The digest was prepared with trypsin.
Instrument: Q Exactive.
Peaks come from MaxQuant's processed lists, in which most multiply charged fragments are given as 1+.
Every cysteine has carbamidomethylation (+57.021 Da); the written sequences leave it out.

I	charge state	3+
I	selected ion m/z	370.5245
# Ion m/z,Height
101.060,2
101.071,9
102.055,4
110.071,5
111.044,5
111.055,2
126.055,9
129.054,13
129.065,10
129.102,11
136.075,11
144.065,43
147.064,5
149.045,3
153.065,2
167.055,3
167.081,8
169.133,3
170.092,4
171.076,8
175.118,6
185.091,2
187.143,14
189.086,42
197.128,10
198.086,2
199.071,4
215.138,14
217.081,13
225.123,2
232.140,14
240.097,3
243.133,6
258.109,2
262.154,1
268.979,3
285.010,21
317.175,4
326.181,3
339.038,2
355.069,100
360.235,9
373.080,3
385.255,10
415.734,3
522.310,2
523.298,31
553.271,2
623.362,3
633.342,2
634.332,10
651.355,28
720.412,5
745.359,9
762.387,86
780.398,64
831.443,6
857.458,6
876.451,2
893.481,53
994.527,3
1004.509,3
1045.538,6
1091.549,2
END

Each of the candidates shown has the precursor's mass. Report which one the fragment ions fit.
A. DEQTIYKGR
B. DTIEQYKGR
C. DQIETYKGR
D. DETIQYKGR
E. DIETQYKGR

DTIEQYKGR, labeled B.

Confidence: confident
Peak labels: 101.071: imm Q | 102.055: imm E | 136.075: imm Y | 175.118: y_1 | 187.143: internal-TI-CO | 189.086: a_2 | 197.128: internal-TI-H2O | 199.071: b_2-H2O | 215.138: internal-TI | 217.081: b_2 | 225.123: internal-IE-H2O | 232.140: y_2 | 240.097: internal-EQ-H2O | 243.133: internal-IE | 258.109: internal-EQ | 262.154: y_4^2 | 326.181: y_5^2 | 360.235: y_3 | 523.298: y_4 | 634.332: y_5-NH3 | 651.355: y_5 | 762.387: y_6-H2O | 780.398: y_6 | 876.451: y_7-NH3 | 893.481: y_7 | 994.527: y_8